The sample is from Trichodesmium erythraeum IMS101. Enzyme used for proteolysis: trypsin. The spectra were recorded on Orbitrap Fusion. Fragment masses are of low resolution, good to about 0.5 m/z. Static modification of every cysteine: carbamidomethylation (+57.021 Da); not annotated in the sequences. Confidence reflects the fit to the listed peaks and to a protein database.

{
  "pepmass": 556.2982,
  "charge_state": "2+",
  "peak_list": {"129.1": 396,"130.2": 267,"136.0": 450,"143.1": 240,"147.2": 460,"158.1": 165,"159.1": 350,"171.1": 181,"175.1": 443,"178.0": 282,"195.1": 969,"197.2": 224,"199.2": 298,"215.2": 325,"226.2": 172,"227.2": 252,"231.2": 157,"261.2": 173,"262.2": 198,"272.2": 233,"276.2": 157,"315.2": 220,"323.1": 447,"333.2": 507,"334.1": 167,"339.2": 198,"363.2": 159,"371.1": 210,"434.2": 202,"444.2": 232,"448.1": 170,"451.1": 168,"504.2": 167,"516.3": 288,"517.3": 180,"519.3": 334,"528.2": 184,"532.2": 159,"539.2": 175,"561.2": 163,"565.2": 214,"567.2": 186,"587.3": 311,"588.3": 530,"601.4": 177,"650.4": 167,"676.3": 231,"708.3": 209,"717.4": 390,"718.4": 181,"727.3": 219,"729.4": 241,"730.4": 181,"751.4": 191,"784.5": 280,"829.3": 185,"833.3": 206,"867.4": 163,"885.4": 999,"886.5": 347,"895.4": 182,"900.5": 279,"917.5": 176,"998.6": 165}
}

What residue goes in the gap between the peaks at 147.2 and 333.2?
Gap: 186.0 | Match: tryptophan (W) | Residue mass: 186.1

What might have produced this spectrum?
GHQITLEWK, high

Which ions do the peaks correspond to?
147.2	y1
333.2	y2
676.3	y5
917.5	y7
195.1	b2
323.1	b3
650.4	b6
129.1	y1-H2O
315.2	y2-H2O
444.2	y3-H2O
900.5	y7-NH3
519.3	b5-H2O
159.1	imm. W

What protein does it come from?
Uncharacterized protein (Tery_0702, Q118D8), residues 266 to 274.

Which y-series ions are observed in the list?
y1, y2, y5 and y7.